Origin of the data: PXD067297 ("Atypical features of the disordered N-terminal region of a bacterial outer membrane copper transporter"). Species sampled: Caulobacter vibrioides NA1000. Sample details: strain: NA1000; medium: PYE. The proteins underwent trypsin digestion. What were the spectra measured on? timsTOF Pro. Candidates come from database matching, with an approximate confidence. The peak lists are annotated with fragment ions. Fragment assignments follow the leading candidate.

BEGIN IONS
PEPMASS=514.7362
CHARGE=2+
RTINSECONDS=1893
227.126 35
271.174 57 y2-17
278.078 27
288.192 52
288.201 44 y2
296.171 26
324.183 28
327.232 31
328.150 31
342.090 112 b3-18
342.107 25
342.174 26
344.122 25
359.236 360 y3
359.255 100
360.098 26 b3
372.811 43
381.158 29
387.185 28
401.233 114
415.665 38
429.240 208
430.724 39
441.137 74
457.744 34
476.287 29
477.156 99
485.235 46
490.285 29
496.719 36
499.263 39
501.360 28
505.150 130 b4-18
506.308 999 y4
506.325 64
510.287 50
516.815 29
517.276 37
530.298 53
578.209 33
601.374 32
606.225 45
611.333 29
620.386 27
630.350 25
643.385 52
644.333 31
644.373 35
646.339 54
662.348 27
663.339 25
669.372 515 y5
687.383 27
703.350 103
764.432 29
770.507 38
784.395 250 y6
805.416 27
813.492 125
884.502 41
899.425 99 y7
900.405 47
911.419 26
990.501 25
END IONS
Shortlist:
  EDDYFALR (99%)
Monoisotopic mass: 1027.4611 Da | Explained intensity: 51% | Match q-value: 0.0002 | Taxon: Caulobacter vibrioides | Precursor neutral mass: 1027.458 Da